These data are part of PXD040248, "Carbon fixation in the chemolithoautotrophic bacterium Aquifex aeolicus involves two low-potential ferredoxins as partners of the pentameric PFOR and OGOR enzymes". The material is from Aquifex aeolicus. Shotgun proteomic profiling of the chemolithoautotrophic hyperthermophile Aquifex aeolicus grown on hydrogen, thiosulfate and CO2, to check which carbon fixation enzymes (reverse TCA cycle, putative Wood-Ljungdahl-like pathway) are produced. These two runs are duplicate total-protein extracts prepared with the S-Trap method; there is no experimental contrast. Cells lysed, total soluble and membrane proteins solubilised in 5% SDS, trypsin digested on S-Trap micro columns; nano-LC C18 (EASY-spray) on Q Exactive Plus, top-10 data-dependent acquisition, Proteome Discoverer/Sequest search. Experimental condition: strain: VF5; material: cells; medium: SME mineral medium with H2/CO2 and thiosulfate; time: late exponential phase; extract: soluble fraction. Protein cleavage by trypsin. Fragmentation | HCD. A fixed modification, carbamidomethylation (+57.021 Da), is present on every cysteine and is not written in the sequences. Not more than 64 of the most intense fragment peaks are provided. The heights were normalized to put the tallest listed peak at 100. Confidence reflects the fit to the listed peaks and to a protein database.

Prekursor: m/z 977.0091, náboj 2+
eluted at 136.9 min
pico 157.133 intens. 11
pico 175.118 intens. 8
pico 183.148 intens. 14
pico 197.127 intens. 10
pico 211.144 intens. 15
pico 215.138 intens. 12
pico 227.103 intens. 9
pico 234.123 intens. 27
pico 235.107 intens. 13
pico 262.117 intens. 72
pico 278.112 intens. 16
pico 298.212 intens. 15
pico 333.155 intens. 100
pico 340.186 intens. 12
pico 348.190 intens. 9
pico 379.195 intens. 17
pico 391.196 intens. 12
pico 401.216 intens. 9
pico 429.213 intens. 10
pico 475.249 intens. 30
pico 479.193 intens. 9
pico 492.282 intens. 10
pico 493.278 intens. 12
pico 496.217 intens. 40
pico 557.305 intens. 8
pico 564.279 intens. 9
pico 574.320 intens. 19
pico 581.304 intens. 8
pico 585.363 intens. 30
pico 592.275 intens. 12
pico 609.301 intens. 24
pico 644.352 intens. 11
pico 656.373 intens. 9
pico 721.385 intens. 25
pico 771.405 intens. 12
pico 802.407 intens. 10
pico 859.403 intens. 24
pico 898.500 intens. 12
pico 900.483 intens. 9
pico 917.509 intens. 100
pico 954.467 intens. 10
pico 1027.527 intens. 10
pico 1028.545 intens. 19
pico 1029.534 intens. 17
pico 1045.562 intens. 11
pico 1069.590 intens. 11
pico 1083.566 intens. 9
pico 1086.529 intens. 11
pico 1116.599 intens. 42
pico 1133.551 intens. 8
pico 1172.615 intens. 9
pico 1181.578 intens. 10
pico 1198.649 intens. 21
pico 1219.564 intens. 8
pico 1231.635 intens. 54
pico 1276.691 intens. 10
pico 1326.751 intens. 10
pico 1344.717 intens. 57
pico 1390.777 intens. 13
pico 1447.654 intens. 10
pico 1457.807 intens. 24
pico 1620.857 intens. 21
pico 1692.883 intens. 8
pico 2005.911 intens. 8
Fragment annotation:
475.249	y4
574.320	y5
721.385	y6
917.509	y8
1045.562	y9
1116.599	y10
1231.635	y11
1344.717	y12
1457.807	y13
1620.857	y14
262.117	b2
333.155	b3
496.217	b4
609.301	b5
1133.551	b10
900.483	y8-NH3
1028.545	y9-NH3
479.193	b4-NH3
592.275	b5-NH3
234.123	a2
581.304	a5
197.127	int. PV
235.107	int. AY
348.190	int. AYL
557.305	int. PVFVN
656.373	int. PVFVNV
Putative peptide: NFAYLLDAQPVFVNVDK (very high, 99%)
Molecular formula: C92H137N21O26 | Precursor mass error: -0.4 ppm | Share of listed intensity explained: 62% | Cleavages seen: 12 of 16 | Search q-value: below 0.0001 | From protein: Aminotransferase (AspC family) (aspC3, O66737) | Residues: 122-138 | Protein's organism: Aquifex aeolicus | Neutral mass: 1952.004 Da | Order not shown by the fragments: N1-F2, N14-K17